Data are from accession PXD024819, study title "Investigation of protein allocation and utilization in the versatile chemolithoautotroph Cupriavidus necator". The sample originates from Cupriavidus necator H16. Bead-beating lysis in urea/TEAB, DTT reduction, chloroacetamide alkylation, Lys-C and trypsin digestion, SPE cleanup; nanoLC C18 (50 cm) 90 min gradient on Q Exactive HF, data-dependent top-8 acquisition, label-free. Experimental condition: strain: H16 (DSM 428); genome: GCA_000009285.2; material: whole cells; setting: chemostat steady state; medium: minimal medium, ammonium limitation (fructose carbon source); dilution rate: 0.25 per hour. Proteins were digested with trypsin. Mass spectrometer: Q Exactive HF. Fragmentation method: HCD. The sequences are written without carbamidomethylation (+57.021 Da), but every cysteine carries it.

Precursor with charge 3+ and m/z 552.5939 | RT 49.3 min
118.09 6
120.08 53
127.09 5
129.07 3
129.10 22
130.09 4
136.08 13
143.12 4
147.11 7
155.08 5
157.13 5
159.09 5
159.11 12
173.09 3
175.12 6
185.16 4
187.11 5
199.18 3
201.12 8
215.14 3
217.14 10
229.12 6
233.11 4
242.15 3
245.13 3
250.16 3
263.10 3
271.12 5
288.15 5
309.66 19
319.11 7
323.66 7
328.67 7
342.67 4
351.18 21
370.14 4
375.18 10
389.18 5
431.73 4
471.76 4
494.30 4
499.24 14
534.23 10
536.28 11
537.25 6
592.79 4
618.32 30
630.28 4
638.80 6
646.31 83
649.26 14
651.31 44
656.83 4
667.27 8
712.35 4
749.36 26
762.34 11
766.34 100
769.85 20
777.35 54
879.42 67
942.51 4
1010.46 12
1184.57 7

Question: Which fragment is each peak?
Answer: 118.09: y1, 120.08: imm F, 127.09: int. GP-CO, 155.08: int. GP, 201.12: int. LD-CO, 217.14: int. ML-CO, 229.12: int. LD, 233.11: y2, 245.13: int. ML, 263.10: int. FD, 271.12: b2-NH3, 288.15: b2, 323.66: b6^2, 389.18: b7^2, 499.24: b5, 534.23: int. DDRF, 536.28: y4, 618.32: a6, 630.28: b11-NH3^2, 638.80: b11^2, 646.31: b6, 651.31: y5, 749.36: a7, 766.34: y6, 769.85: b13^2, 777.35: b7, 879.42: y7, 1010.46: y8

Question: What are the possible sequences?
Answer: MRGPGFMLDDRFDV, confident, 99%

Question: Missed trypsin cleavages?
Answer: 2 altogether: after R2 and R11.

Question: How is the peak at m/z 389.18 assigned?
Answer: m/z 389.18 is due to b7^2, that is, the first 7 residues (MRGPGFM), charge 2+.

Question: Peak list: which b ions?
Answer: b2, b5, b6, b7, b11 and b13.

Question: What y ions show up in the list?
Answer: y1, y2, y4, y5, y6, y7 and y8.